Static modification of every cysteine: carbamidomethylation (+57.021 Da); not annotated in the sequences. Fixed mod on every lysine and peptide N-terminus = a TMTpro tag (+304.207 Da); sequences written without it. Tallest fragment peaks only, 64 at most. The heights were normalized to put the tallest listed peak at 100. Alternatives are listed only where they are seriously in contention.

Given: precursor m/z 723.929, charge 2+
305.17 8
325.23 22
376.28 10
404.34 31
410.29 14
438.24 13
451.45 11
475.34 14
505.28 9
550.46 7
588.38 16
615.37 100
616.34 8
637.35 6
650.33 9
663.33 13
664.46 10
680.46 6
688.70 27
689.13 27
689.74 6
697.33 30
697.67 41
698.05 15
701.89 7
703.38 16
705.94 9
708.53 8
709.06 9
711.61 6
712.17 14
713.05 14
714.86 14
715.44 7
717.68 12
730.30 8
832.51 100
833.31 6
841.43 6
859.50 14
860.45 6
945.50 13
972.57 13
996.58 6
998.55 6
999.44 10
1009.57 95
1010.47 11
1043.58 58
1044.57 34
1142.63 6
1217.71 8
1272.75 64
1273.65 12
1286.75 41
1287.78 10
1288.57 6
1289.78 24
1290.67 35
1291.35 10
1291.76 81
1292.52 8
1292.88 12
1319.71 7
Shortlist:
- VAIEDIVIDR	confident
Formula: C58[13C]7H112N14[15N]2O20 | Monoisotopic mass: 1445.8414 Da | Cleavages seen: 7 of 9 | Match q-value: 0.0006 | Organism: Streptomyces formicae | Neutral mass: 1445.843 Da | Specificity: one end was not made by the enzyme | Order taken from the database: V7-D9
Peak identities: 832.51 = b5, 615.37 = y5, 1272.75 = b9, 1043.58 = y9, 404.34 = b1, 588.38 = b3, 859.50 = y7, 714.86 = precursor-H2O++, 475.34 = b2, 945.50 = b6, 972.57 = y8, 1273.65 = b9 iso1, 376.28 = a1, 616.34 = y5 iso1, 730.30 = y6, 841.43 = y7-H2O, 833.31 = b5 iso1, 860.45 = y7 iso1

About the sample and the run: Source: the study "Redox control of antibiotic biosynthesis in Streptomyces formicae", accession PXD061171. The biological source of the sample is Streptomyces formicae. Conditions of this sample: material: whole-cell biomass; medium: SFM agar; time: 5 days growth. For digestion, trypsin was used. Instrument: Orbitrap Eclipse, CID. Fragments were measured at unit resolution, so match them within 0.5 m/z.